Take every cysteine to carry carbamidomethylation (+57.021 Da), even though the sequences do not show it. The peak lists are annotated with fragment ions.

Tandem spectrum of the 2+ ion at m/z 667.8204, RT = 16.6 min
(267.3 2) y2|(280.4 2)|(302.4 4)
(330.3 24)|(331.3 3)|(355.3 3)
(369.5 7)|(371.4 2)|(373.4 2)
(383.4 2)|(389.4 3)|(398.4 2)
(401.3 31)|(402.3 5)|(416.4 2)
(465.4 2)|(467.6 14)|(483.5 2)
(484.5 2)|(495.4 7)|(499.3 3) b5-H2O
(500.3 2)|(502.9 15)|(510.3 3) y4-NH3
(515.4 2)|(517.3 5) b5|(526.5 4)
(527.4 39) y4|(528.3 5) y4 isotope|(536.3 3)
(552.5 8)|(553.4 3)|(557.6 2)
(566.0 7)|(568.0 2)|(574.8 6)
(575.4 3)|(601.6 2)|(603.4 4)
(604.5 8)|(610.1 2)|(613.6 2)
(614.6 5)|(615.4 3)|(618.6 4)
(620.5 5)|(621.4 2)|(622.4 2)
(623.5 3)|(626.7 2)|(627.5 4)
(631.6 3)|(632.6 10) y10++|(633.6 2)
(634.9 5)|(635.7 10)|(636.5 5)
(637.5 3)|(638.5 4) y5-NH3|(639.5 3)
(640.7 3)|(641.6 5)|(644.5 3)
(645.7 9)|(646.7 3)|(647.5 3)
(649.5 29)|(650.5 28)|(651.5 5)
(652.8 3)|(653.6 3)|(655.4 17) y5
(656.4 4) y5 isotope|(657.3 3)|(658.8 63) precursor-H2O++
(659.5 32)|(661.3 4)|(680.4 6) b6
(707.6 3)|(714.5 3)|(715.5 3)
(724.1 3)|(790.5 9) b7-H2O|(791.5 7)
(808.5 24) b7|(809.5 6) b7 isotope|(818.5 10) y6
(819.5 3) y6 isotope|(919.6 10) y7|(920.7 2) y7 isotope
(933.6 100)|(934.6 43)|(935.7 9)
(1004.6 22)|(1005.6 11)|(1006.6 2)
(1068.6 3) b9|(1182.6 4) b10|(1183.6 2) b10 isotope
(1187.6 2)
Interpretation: ADTQTYQPYNK[+6.0201] 99%
Molecular formula: C52[13C]6H85N15O21; Calculated monoisotopic mass: 1333.6246 Da; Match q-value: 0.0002; Measured neutral mass: 1333.626 Da

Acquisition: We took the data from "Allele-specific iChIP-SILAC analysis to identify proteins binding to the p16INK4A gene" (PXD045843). The sample analysed here came from Homo sapiens. SILAC heavy/light cells mixed, anti-FLAG iChIP, short SDS-PAGE cut into 6 gel pieces, in-gel trypsin digestion; nano-LC C18 reversed phase on LTQ Orbitrap Velos. Sample conditions: strain: HCT116; material: cells; treatment: anti-FLAG immunoprecipitation (iChIP of p16INK4A locus). The digest was prepared with trypsin. Data were collected with CID fragmentation on LTQ Orbitrap Velos. Fragment masses are of low resolution, good to about 0.5 m/z.